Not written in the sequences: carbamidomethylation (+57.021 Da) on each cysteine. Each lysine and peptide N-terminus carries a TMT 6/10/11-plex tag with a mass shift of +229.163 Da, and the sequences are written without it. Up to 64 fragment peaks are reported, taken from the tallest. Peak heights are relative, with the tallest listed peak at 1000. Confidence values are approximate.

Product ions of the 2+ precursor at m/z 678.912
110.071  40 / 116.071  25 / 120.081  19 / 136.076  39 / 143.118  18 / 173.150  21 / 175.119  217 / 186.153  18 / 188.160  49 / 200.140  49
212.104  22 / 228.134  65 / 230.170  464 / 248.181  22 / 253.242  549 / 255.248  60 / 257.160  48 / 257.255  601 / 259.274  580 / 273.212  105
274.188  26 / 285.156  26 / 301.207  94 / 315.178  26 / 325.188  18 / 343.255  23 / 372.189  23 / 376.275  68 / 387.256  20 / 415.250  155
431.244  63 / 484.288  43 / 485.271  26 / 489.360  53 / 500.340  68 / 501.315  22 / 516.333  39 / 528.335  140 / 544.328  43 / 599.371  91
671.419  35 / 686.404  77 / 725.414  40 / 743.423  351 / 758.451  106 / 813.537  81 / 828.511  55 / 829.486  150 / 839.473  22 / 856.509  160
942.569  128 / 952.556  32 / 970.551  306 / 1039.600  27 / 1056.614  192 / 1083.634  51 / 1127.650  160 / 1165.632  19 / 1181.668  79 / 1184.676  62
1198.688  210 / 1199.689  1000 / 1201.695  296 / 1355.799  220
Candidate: ANLASGINIVR - very high, 99%
Modified residues: only the fixed ones
Molecular formula: C56[13C]4H106N17[15N]O17
Theoretical neutral mass: 1355.8088 Da
Share of listed intensity explained: 41%
From protein: Collagen, type VI, alpha (MGAL_10B022863, A0A8B6H779)
Observed mass: 1355.809 Da
Residues whose order the peaks leave open: none
Ion assignments: 175.119 is y1, 230.170 is intact tag, 257.160 is y2-NH3, 273.212 is a1, 274.188 is y2, 285.156 is internal GIN, 301.207 is b1, 372.189 is internal SGIN, 387.256 is a2, 415.250 is b2, 484.288 is y4-NH3, 500.340 is a3, 501.315 is y4, 528.335 is b3, 599.371 is b4, 671.419 is y6, 686.404 is b5, 725.414 is b6-H2O, 743.423 is b6, 758.451 is y7, 828.511 is a7, 829.486 is y8, 839.473 is b7-NH3, 856.509 is b7, 942.569 is y9, 970.551 is b8, 1056.614 is y10, 1083.634 is b9

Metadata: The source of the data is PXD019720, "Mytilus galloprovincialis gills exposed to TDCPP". Source organism: Mytilus galloprovincialis. Sample conditions: run type: fraction series; material: gills; mixed conditions: control, solvent control (acetone) and TDCPP 10 µg/L at 7 and 28 days; extract: high pH reversed-phase peptide fraction; fraction: fraction 7. The proteins had been digested by trypsin. Analysis was carried out on LTQ Orbitrap Elite.